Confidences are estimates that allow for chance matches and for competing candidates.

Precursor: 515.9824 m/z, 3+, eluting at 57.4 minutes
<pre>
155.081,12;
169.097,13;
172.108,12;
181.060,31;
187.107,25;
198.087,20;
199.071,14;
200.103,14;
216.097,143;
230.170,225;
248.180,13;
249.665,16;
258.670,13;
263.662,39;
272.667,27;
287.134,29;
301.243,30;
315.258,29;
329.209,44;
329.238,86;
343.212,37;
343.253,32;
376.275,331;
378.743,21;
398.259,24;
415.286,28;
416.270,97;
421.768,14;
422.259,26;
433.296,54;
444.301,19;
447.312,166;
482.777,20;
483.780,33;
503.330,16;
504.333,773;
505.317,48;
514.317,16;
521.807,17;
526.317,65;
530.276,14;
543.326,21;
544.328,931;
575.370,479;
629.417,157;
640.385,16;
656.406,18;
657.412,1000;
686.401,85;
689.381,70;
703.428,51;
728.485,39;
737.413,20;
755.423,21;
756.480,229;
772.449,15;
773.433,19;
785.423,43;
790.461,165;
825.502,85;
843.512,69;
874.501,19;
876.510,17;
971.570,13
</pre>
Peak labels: 169.097: int. VS-H2O, 172.108: int. QA-CO, 187.107: int. VS, 198.087: int. SQ-H2O, 200.103: int. QA, 216.097: int. SQ, 230.170: intact tag, 287.134: int. SQA, 301.243: a1+, 329.238: b1+, 376.275: y1+, 398.259: b2-H2O+, 416.270: b2+, 447.312: y2+, 504.333: y3+, 526.317: b3-H2O+, 544.328: b3+, 575.370: y4+, 629.417: a4+, 640.385: b4-NH3+, 657.412: b4+, 686.401: y5-NH3+, 703.428: y5+, 728.485: a5+, 756.480: b5+, 772.449: y6-H2O+, 773.433: y6-NH3+, 790.461: y6+, 825.502: b6-H2O+, 843.512: b6+, 971.570: b7+
Putative peptide: (tmt)-VSQLVSQAGAK(tmt) [99%]
Modifications: a TMT 6/10/11-plex tag on the N-terminus and a TMT 6/10/11-plex tag on K11
Elemental formula: C62[13C]8H122N16[15N]2O20
Calculated mass: 1544.9292 Da
Precursor error: -2.5 ppm
Source protein: Dynein heavy chain, cytoplasmic (Dhc64C, P37276)
Organism: Drosophila melanogaster
Precursor neutral mass: 1544.925 Da
Order not shown by the fragments: none

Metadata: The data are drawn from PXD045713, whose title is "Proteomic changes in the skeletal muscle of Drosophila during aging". The sample originates from Drosophila melanogaster. Digested with trypsin. MS/MS on Orbitrap Fusion, fragmentation by HCD.